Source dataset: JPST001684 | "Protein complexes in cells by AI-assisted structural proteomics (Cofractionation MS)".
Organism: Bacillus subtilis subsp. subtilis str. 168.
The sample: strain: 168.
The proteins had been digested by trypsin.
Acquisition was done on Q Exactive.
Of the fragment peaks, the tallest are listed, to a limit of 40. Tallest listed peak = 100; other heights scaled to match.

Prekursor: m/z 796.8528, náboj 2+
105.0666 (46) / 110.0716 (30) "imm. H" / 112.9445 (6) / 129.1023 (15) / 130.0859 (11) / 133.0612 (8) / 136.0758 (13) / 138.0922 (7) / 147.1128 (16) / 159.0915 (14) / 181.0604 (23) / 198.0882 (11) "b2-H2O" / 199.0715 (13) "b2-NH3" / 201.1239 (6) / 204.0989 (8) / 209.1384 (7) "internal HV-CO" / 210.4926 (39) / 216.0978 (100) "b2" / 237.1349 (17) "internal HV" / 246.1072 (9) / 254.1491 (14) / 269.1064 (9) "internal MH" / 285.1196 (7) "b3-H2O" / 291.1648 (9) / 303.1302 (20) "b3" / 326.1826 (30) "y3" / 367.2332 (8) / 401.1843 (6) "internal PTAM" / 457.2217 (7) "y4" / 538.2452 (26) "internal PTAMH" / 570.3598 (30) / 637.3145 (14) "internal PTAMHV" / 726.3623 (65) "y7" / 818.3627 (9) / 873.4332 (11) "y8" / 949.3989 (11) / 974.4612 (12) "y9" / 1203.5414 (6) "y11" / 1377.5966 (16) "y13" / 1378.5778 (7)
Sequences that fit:
1. SQSSNDTFPTAMHVA - 99%
Modified residues: none
Chemical formula: C66H101N19O25S
Precursor error: -1.6 ppm
Share of listed intensity explained: 57%
Cleavages seen: 8 of 14
Source protein: Fumarate hydratase class II (fumC, P07343)
Protein's organism: Bacillus subtilis
Specificity: one end was not made by the enzyme